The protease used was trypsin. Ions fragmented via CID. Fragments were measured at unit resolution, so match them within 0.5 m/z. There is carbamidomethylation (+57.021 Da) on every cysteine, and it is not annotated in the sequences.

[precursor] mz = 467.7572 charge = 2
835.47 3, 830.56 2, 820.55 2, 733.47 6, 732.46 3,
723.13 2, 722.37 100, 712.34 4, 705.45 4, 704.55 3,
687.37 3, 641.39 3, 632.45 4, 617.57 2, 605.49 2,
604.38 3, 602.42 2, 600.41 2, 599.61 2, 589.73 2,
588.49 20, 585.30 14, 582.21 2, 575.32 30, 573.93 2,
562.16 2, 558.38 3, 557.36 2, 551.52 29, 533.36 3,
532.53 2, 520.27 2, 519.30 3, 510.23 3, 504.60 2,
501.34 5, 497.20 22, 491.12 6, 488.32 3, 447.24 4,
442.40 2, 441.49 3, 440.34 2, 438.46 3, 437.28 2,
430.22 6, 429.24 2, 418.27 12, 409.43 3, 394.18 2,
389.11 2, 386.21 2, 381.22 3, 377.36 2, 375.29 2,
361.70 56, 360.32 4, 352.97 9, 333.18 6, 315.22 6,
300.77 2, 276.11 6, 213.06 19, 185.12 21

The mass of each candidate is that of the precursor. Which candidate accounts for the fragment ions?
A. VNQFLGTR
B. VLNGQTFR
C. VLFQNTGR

Which one? C, VLFQNTGR. Matched b and y fragment ions: 6 for A, 7 for B and 11 for C.

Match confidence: very strong, 99%
Ion assignments:
185.12 → a2
213.06 → b2
315.22 → y3-H2O
333.18 → y3
352.97 → y6-H2O 2+
360.32 → b3
361.70 → y6 2+
418.27 → y7 2+
429.24 → y4-H2O
430.22 → y4-NH3
447.24 → y4
488.32 → b4
575.32 → y5
585.30 → b5-NH3
602.42 → b5
722.37 → y6
732.46 → a7
835.47 → y7